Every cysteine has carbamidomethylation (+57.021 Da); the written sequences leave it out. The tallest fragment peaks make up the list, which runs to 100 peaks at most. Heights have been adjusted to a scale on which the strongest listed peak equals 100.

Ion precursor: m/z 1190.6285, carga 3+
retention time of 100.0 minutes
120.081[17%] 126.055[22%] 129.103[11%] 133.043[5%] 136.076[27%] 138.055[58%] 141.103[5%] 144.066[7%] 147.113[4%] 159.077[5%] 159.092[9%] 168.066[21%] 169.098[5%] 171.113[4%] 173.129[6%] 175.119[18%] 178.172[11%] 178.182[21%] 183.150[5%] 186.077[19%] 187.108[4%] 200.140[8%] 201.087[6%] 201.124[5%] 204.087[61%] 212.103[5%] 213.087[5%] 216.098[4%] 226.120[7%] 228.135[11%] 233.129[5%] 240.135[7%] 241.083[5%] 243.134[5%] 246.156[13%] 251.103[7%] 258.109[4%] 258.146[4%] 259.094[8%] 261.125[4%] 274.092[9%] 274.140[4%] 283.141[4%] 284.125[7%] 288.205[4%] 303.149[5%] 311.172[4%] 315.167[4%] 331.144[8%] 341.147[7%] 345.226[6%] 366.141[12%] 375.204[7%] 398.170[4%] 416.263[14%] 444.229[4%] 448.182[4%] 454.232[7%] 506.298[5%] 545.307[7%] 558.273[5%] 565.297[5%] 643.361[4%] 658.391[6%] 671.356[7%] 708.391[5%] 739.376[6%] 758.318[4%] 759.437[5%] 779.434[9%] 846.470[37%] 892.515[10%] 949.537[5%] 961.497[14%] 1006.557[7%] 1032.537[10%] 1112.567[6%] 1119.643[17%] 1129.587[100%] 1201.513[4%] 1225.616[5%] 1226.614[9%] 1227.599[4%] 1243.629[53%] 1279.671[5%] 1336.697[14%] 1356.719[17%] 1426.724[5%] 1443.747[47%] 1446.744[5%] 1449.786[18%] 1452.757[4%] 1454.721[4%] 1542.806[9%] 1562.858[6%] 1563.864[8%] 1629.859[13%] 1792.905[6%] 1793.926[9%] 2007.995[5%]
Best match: KTYITTALGGICGIIGSAYSVSLNPADSTLEAVAR (confident)
Chemical formula: C156H257N41O52S
Calculated mass: 3568.8447 Da
Mass error: +5.3 ppm
Explained intensity: 63%
Bonds covered: 28 of 34
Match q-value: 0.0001
Protein: NADH dehydrogenase [ubiquinone] 1 alpha subcomplex subunit 11 (Ndufa11, G5E814)
Location: 23-57
Neutral mass: 3568.864 Da
Fragment assignments: y1 175.119, y2 246.156, y3 345.226, y4 416.263, y5 545.307, y6 658.391, y7 759.437, y8 846.470, y9 961.497, y10 1032.537, y11 1129.587, y11++ 565.297, y12 1243.629, y13 1356.719, y14 1443.747, y15 1542.806, y16 1629.859, y17 1792.905, y20 2007.995, b4 506.298, b6 708.391, b7 779.434, b8 892.515, b9 949.537, b10 1006.557, b11 1119.643, b12 1279.671, b13 1336.697, b14 1449.786, b15 1562.858, y11-NH3 1112.567, y12-H2O 1225.616, y12-NH3 1226.614, y14-NH3 1426.724, b3-H2O 375.204, internal-PA-CO 141.103, internal-SA 159.077, internal-PA 169.098, internal-LG 171.113, internal-SL-CO 173.129, internal-SV 187.108, internal-LN-CO 200.140, internal-EA 201.087, internal-SL 201.124, internal-NP 212.103, internal-GSA 216.098, internal-LN 228.135, internal-IGS-H2O 240.135, internal-LE 243.134, internal-YS 251.103, internal-IGS 258.146, internal-TTA 274.140, internal-NPA 283.141, internal-PAD 284.125, internal-SLN 315.167, internal-GIC 331.144, internal-NPAD 398.170, internal-ICGI 444.229, imm C(cam) 133.043, imm Y 136.076, b15 isotope 1563.864

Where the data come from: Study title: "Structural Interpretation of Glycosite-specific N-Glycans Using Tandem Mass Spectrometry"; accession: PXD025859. Sample details: organism: Mus musculus; material: brain; treatment: untreated; extract: MAX glycopeptide enrichment. Digest: trypsin. Data were collected with HCD fragmentation on Orbitrap Fusion Lumos.